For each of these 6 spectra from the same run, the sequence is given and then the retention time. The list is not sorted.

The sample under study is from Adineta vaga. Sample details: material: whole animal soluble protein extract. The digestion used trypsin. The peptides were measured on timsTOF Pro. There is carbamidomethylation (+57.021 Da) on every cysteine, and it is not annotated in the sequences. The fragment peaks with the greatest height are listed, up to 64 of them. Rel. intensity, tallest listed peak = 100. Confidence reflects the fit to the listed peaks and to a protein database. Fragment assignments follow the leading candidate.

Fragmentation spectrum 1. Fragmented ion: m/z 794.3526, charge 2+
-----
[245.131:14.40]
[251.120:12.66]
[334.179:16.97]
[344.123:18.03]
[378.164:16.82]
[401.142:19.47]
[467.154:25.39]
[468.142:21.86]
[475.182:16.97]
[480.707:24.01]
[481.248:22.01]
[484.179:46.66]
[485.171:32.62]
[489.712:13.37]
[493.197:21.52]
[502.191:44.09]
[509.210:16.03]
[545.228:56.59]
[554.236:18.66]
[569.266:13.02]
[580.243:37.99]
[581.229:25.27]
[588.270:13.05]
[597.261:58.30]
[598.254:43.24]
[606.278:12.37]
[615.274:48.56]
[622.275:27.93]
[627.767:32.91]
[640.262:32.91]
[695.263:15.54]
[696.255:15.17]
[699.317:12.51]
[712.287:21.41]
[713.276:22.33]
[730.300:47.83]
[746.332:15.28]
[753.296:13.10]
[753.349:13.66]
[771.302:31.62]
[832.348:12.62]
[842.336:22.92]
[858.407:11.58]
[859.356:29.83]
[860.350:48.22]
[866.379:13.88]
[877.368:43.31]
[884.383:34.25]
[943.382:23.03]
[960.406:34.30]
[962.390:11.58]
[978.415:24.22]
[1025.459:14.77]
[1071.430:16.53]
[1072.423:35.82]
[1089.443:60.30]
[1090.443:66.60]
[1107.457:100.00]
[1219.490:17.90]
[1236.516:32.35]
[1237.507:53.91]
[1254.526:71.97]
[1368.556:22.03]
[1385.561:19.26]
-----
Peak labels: 334.179 [y3], 481.248 [y4], 858.407 [y7], 344.123 [b3], 401.142 [b4], 502.191 [b5], 615.274 [b6], 730.300 [b7], 877.368 [b8], 978.415 [b9], 1107.457 [b10], 1254.526 [b11], 1385.561 [b12], 484.179 [b5-18], 597.261 [b6-18], 712.287 [b7-18], 713.276 [b7-17], 859.356 [b8-18], 960.406 [b9-18], 1089.443 [b10-18], 1236.516 [b11-18], 1237.507 [b11-17], 245.131 [int(ML)], 378.164 [int(FTE)], 509.210 [int(TEFM)], 1090.443 [b10-18 13C]
Possible peptides: {"DNNGTIDFTEFMLA": "99%"}
RT (min): 98.5

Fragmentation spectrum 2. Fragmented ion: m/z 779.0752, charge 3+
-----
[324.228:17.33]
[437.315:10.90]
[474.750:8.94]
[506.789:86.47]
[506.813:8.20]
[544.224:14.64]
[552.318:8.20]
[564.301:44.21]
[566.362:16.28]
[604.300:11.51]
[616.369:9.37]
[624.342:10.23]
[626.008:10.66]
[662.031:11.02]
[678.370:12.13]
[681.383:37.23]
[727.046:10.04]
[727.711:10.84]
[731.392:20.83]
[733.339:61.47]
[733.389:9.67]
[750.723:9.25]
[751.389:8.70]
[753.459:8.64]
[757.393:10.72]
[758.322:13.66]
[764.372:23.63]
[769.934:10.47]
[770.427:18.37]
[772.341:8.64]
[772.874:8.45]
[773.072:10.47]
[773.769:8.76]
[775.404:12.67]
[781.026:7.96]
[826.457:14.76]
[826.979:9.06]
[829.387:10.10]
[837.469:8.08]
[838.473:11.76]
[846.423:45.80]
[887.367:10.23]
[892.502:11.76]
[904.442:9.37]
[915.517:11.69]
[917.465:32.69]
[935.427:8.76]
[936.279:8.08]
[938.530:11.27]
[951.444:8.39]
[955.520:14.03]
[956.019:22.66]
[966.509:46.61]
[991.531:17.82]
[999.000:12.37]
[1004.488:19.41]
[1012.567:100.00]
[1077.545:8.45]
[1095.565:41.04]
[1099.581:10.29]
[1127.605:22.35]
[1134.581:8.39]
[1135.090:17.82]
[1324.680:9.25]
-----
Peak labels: 616.369 [y5], 731.392 [y6], 915.517 [y8], 1012.567 [y9], 506.789 [y9^2], 1127.605 [y10], 564.301 [y10^2], 324.228 [b3], 437.315 [b4], 566.362 [b5], 681.383 [b6], 837.469 [b8], 966.509 [b9], 1095.565 [b10], 826.457 [y7-18], 1077.545 [b10-18], 773.072 [parent-18^3]
Possible peptides: {"PLLIEDVGEELDPALDNILEK": "99%"}
RT (min): 97.1

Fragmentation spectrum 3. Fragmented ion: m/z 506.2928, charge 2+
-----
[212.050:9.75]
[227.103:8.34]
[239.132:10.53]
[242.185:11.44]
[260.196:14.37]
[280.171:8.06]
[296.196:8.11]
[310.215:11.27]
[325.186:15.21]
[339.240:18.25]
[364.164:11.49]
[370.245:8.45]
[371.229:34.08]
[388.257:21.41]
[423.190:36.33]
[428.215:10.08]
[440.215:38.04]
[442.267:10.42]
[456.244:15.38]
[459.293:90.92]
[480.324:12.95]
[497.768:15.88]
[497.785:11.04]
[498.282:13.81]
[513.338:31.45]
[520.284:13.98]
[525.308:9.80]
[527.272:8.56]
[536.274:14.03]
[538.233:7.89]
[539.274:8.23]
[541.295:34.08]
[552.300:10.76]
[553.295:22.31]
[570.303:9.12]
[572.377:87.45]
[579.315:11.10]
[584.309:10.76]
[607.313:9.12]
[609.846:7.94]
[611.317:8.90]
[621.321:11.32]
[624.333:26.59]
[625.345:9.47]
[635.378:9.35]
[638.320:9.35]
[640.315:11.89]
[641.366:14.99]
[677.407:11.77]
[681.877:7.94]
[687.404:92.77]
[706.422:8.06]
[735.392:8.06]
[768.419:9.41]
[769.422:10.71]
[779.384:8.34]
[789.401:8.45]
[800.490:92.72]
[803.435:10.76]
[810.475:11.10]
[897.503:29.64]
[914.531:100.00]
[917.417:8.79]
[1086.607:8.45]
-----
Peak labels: 260.196 [y2], 388.257 [y3], 459.293 [y4], 572.377 [y5], 687.404 [y6], 800.490 [y7], 914.531 [y8], 325.186 [b3], 440.215 [b4], 553.295 [b5], 624.333 [b6], 242.185 [y2-18], 370.245 [y3-18], 371.229 [y3-17], 442.267 [y4-17], 897.503 [y8-17], 423.190 [b4-17], 536.274 [b5-17], 607.313 [b6-17], 497.785 [parent-17^2], 428.215 [int(DLAQ)], 456.244 [int(NLDL)]
Possible peptides: {"PNLDLAQLK": "99%"}
RT (min): 55.1

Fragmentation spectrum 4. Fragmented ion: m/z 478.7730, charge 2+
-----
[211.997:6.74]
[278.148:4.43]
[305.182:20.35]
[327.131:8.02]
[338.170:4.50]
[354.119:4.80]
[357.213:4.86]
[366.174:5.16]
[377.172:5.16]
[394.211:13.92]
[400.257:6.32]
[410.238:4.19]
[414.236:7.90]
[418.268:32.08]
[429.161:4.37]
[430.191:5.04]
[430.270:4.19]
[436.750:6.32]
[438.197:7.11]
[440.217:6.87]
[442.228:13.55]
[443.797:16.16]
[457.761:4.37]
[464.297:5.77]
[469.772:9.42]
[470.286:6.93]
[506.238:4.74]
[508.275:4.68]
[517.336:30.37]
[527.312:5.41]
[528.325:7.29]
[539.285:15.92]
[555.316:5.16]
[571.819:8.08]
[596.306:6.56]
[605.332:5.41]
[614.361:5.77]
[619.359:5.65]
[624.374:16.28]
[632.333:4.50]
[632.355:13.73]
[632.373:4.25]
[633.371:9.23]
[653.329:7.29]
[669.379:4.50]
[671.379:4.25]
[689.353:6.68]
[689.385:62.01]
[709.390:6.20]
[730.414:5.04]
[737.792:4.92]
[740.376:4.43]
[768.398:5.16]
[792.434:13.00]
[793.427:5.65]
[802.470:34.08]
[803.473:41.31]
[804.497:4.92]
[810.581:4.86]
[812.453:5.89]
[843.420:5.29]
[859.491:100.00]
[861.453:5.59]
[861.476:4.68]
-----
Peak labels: 305.182 [y3], 418.268 [y4], 517.336 [y5], 689.385 [y7], 802.470 [y8], 859.491 [y9], 440.217 [b5], 539.285 [b6], 709.390 [b8], 400.257 [y4-18], 671.379 [y7-18], 792.434 [b9-18], 469.772 [parent-18^2]
Possible peptides: {"PGIGDVLGTK": "99%"}
RT (min): 72.3

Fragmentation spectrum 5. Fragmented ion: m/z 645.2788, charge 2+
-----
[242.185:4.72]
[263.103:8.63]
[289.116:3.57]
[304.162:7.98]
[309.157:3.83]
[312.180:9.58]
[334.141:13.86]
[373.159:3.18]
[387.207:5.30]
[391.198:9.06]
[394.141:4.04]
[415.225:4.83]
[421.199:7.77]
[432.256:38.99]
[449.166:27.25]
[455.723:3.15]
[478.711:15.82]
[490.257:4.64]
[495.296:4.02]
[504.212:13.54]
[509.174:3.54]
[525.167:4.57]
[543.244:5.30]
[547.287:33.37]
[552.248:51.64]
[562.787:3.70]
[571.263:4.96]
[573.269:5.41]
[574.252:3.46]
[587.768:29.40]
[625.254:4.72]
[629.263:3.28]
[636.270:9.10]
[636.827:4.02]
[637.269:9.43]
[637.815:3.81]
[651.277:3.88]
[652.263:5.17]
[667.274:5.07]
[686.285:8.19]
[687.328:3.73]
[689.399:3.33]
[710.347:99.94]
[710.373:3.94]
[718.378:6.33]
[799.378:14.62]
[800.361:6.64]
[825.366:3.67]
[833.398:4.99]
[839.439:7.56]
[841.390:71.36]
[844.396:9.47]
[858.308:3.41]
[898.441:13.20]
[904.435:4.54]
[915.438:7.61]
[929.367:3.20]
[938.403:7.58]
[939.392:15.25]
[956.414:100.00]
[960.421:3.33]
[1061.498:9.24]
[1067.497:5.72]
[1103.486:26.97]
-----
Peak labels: 304.162 [y2], 432.256 [y3], 547.287 [y4], 710.347 [y5], 841.390 [y6], 421.199 [y6^2], 956.414 [y7], 478.711 [y7^2], 1103.486 [y8], 552.248 [y8^2], 587.768 [y9^2], 334.141 [b3], 449.166 [b4], 858.308 [b7], 415.225 [y3-17], 938.403 [y7-18], 939.392 [y7-17], 543.244 [y8-18^2], 636.270 [parent-18^2], 263.103 [int(FN(+0.98))], 394.141 [int(FN(+0.98)M)], 525.167 [int(N(+0.98)MYD)]
Possible peptides: {"DAFN(+0.98)MYDKER": "99%"}
RT (min): 34.0

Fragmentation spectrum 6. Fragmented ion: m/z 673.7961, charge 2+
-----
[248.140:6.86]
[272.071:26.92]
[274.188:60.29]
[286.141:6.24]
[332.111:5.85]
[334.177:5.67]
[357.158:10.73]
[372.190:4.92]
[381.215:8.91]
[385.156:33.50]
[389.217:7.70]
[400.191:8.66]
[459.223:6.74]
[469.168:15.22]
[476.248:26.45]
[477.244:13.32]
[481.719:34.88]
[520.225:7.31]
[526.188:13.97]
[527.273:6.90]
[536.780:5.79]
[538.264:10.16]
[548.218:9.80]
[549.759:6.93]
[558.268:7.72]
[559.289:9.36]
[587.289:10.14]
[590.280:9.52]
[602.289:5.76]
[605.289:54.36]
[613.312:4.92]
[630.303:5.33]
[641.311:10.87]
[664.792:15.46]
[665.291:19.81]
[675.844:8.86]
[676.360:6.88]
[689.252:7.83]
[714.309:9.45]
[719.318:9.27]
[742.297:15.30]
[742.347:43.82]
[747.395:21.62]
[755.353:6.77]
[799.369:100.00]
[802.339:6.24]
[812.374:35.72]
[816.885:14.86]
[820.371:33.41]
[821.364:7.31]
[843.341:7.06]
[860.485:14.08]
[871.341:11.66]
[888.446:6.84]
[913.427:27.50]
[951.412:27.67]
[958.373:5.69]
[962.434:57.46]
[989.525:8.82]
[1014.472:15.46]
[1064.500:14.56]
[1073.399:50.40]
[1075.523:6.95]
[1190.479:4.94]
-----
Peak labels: 274.188 [y2], 389.217 [y3], 476.248 [y4], 605.289 [y5], 742.347 [y6], 799.369 [y7], 400.191 [y7^2], 962.434 [y8], 481.719 [y8^2], 1075.523 [y9], 538.264 [y9^2], 272.071 [b2], 385.156 [b3], 548.218 [b4], 742.297 [b6], 871.341 [b7], 958.373 [b8], 1073.399 [b9], 372.190 [y3-17], 459.223 [y4-17], 587.289 [y5-18], 357.158 [a3], 520.225 [a4], 843.341 [a7], 664.792 [parent-18^2], 665.291 [parent-17^2], 332.111 [int(ESD)], 334.177 [int(LYG)], 469.168 [int(HESD)]
Possible peptides: {"CQ(-17.03)LYGHESDVR": "90%"}
RT (min): 31.8